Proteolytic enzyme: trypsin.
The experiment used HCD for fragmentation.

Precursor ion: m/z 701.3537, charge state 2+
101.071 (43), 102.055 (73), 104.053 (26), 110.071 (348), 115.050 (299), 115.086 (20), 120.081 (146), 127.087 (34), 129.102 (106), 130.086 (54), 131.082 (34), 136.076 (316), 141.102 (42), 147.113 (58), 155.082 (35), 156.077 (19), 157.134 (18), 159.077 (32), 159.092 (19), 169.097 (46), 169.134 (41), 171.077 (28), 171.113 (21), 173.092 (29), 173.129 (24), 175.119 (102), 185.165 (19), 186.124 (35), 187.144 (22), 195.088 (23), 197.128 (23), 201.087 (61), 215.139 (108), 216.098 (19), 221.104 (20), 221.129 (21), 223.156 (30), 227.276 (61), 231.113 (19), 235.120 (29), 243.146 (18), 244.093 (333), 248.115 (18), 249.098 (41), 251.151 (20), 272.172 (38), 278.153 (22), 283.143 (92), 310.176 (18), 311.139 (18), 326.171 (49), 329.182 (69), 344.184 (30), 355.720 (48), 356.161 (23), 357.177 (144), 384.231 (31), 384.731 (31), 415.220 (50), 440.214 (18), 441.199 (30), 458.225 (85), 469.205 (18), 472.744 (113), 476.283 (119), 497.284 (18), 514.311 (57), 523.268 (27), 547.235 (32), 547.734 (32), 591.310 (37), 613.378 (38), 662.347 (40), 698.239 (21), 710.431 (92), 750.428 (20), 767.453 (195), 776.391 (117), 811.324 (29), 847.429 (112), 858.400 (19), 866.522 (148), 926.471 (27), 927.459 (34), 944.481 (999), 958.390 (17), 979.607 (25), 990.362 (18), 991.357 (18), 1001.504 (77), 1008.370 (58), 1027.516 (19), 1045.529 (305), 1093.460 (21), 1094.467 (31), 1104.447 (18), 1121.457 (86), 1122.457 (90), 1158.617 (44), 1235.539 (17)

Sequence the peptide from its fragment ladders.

From precursor m/z 701.3537 and charge 2+, the neutral mass comes to 1400.693 Da.

In the y series, reading runs from the C-terminus and begins at water plus a proton (19.018):
y1 175.119: +156.101 = R
y ion 476.283: +301.164 = residues left unassigned
y ion 591.310: +115.027 = D
y ion 662.347: +71.037 = A
y ion 776.391: +114.044 = N
y ion 847.429: +71.038 = A
y ion 944.481: +97.052 = P
y ion 1045.529: +101.048 = T
y ion 1158.617: +113.088 = L/I
From the last y ion up to MH+: 243.08 = maybe D + Q, or E + N, or G + W; order not shown

b ions read from the N-terminal end; the starting point is a proton (1.007):
b ion 115.050: +114.043 = maybe N, or G + G
b ion 244.093: +129.043 = E
b ion 357.177: +113.084 = L/I
b ion 458.225: +101.048 = T

What the steps support is (114.043 Da)ELTPANAD(301.164 Da)R; they leave the rest open. Leu and Ile weigh the same, so both are written L.

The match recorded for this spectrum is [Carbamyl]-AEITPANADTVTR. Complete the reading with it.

The gap of 114.043 is [Carbamyl]-A, calculated 114.043.
The gap of 301.164 is TVT, calculated 301.164.
Calculated mass 1400.690 Da; observed 1400.693 Da.

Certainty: 85%
Ion assignments: E immonium (102.06) | b1 (115.05) | internal-PA-CO (141.10) | internal-PA (169.10) | y1 (175.12) | internal-IT-CO (187.14) | internal-IT-H2O (197.13) | internal-IT (215.14) | a2 (216.10) | b2 (244.09) | internal-EIT-H2O (326.17) | a3 (329.18) | internal-EIT (344.18) | b3 (357.18) | b4-H2O (440.21) | b4 (458.23) | internal-PANAD (469.21) | y9++ (472.74) | y4 (476.28) | y10++ (523.27) | y5 (591.31) | y6 (662.35) | y7 (776.39) | y8 (847.43) | y9-H2O (926.47) | y9-NH3 (927.46) | y9 (944.48) | y10-H2O (1027.52) | y10 (1045.53) | y11 (1158.62)